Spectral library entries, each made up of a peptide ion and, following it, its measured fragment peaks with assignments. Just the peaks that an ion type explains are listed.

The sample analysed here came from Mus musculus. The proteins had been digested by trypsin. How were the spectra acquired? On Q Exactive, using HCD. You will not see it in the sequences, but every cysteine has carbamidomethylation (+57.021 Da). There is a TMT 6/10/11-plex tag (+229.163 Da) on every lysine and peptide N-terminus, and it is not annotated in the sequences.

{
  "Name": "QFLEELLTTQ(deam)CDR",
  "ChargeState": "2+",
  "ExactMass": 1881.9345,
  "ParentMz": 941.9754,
  "peaks": [[112.088, 6, "immonium R-NH3"], [120.081, 28, "immonium F"], [158.093, 8, "y(1)-NH3"], [175.119, 75, "y(1)"], [230.170, 100, "intact tag"], [273.119, 4, "y(2)-NH3"], [330.234, 46, "a(1)"], [358.229, 79, "b(1)"], [450.179, 5, "y(3)"], [477.302, 17, "a(2)"], [505.296, 40, "b(2)"], [618.382, 23, "b(3)"], [680.264, 4, "y(5)"], [747.424, 32, "b(4)"], [781.316, 5, "y(6)"], [848.469, 6, "a(5)"], [876.465, 55, "b(5)"], [894.395, 6, "y(7)"], [932.972, 5, "precursor-H2O++"], [961.554, 5, "a(6)"], [989.555, 27, "b(6)"], [1007.482, 6, "y(8)"], [1136.523, 5, "y(9)"], [1525.710, 17, "y(12)"]]
}
Conf.: confident

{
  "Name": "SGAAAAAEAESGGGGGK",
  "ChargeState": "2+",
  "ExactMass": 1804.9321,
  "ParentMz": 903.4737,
  "peaks": [[230.170, 100, "intact tag"], [289.207, 6, "a(1)"], [317.202, 17, "b(1)"], [374.223, 25, "b(2)"], [376.276, 14, "y(1)"], [417.265, 26, "a(3)"], [433.297, 20, "y(2)"], [445.261, 55, "b(3)"], [488.303, 17, "a(4)"], [490.318, 7, "y(3)"], [516.298, 71, "b(4)"], [547.341, 12, "y(4)"], [559.340, 7, "a(5)"], [587.335, 67, "b(5)"], [604.360, 13, "y(5)"], [630.379, 6, "a(6)"], [658.372, 47, "b(6)"], [661.382, 23, "y(6)"], [729.409, 25, "b(7)"], [748.416, 30, "y(7)"], [858.451, 27, "b(8)"], [877.460, 11, "y(8)"], [894.468, 6, "precursor-H2O++"], [929.488, 6, "b(9)"], [948.495, 23, "y(9)"], [1058.526, 11, "b(10)"], [1077.535, 13, "y(10)"], [1145.564, 4, "b(11)"], [1148.572, 5, "y(11)"], [1219.606, 10, "y(12)"]]
}
Conf.: confident

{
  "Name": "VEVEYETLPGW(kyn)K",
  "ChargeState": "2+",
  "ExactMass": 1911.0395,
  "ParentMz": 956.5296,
  "peaks": [[136.076, 7, "immonium Y"], [230.170, 100, "intact tag"], [293.113, 3, "internal EY"], [301.244, 18, "a(1)"], [329.239, 20, "b(1)"], [345.158, 3, "internal PGW(kyn)"], [376.276, 30, "y(1)"], [430.287, 9, "a(2)"], [458.282, 42, "b(2)"], [529.356, 5, "a(3)"], [549.324, 9, "y(2)-NH3"], [557.350, 16, "b(3)"], [566.351, 5, "y(2)"], [623.372, 5, "y(3)"], [658.396, 5, "a(4)"], [686.393, 27, "b(4)"], [702.415, 3, "y(4)-H2O"], [720.425, 58, "y(4)"], [821.461, 2, "a(5)"], [833.509, 5, "y(5)"], [849.456, 9, "b(5)"], [934.562, 4, "y(6)"], [978.500, 13, "b(6)"], [1061.535, 8, "b(7)-H2O"], [1079.547, 10, "b(7)"], [1174.622, 4, "b(8)-H2O"], [1192.630, 2, "b(8)"], [1193.641, 2, "b(8) isotope"]]
}
Conf.: probable